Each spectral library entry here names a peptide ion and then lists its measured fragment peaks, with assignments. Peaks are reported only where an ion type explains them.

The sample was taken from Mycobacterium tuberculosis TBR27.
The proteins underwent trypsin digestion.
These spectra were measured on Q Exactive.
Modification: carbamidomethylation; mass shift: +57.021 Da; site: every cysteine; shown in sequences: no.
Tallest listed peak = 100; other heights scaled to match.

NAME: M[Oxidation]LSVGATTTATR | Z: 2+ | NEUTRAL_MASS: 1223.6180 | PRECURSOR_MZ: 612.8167
m/e	RelativeIntensity	label
173.129	6	internal LS-CO
175.119	7	y1
197.129	24	b2-CH4SO
201.123	3	internal LS
233.132	90	a2
261.127	67	b2
284.160	4	b3-CH4SO
330.148	23	b3-H2O
348.159	18	b3
549.296	6	y5
650.346	21	y6
721.383	20	y7
778.406	100	y8
877.473	43	y9
946.497	6	y10-H2O
964.508	74	y10
Estimated probability: 99%

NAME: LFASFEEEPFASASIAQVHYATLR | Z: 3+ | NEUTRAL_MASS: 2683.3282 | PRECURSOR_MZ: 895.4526
m/e	RelativeIntensity	label
120.081	74	imm(F)
159.076	10	internal AS
175.119	16	y1
191.118	5	internal FA-CO
207.113	17	internal SF-CO
217.133	25	internal PF-CO
219.113	10	internal FA
227.102	5	internal EP
233.165	100	a2
235.107	14	internal SF
241.081	12	internal EE-H2O
245.128	22	internal PF
249.122	9	internal FE-CO
259.092	19	internal EE
261.160	90	b2
277.118	20	internal FE
288.135	27	internal FAS-H2O
288.203	8	y2
306.144	16	internal FAS
316.165	21	internal PFA
332.196	19	b3
346.137	6	internal SFE-H2O
364.149	10	internal SFE
370.125	5	internal EEE-H2O
380.708	6	y6(2+)
388.134	11	internal EEE
389.250	13	y3
401.218	14	b4-H2O
403.197	10	internal PFAS
406.162	11	internal FEE
419.232	10	b4
460.287	25	y4
474.233	7	internal PFASA
493.196	8	internal SFEE
529.792	6	y9(2+)
561.265	9	internal PFASAS
623.349	39	y5
629.849	5	y11(2+)
630.354	5	y11(2+) iso1
665.371	4	y12(2+)
708.883	8	y13(2+)
709.388	11	y13(2+) iso1
760.409	67	y6
857.462	8	y16-H2O(2+)
859.476	34	y7
866.462	60	y16(2+)
921.980	7	y17-H2O(2+)
930.984	6	y17(2+)
986.503	5	y18-H2O(2+)
986.990	5	y18-NH3(2+)
987.532	43	y8
1058.572	77	y9
1171.660	22	y10
1241.670	5	y11-NH3
1258.689	44	y11
1329.725	21	y12
1416.758	42	y13
1487.793	15	y14
1488.793	16	y14 iso1
1634.862	5	y15
1635.865	5	y15 iso1
1731.924	16	y16
Estimated probability: 99%